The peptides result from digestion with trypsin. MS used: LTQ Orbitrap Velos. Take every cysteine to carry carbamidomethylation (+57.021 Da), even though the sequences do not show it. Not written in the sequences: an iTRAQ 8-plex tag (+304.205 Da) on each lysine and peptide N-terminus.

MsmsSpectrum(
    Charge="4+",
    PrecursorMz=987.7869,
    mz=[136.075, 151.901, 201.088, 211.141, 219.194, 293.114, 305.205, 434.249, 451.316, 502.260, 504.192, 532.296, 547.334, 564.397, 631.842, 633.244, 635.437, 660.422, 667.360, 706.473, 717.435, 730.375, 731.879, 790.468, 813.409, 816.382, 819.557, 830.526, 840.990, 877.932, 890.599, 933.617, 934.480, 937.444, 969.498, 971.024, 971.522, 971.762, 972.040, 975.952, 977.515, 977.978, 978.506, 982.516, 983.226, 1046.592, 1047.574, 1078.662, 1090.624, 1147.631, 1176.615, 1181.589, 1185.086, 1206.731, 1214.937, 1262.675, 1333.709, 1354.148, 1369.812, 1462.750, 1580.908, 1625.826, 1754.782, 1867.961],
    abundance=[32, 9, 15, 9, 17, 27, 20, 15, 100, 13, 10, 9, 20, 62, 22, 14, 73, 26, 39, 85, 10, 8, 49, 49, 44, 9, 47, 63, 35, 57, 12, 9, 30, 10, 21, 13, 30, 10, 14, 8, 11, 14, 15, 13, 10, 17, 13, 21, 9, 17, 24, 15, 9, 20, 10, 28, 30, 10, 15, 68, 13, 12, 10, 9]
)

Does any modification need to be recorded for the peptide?
The answer is no.

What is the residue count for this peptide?
Peptide length = 31 residues.

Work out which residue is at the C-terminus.
Residue: lysine (K).

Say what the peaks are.
451.316: y1 +K
564.397: y2 +L
635.437: y3 +A
706.473: y4 +A
819.557: y5 +L
890.599: y6 +A
1078.662: y8 +ST
1206.731: y9 +Q
1369.812: y10 +Y
790.468: y12++ +PL
840.990: y13++ +T
434.249: b1 +E
547.334: b2 +I
660.422: b3 +L
717.435: b4 +G
830.526: b5 +L
1046.592: b7 +SE
1147.631: b8 +T
1262.675: b9 +D
1333.709: b10 +A
1462.750: b11 +E
1625.826: b12 +Y
1867.961: b14 +EI
201.088: internal-AE
211.141: internal-PL
293.114: internal-EY
502.260: internal-PLYQ
136.075: Y immonium

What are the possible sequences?
EILGLSETDAEYEISLEATPLYQSTALAALK, probability 99%

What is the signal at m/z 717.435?
m/z 717.435: b4, the first 4 residues (EILG), charge 1+.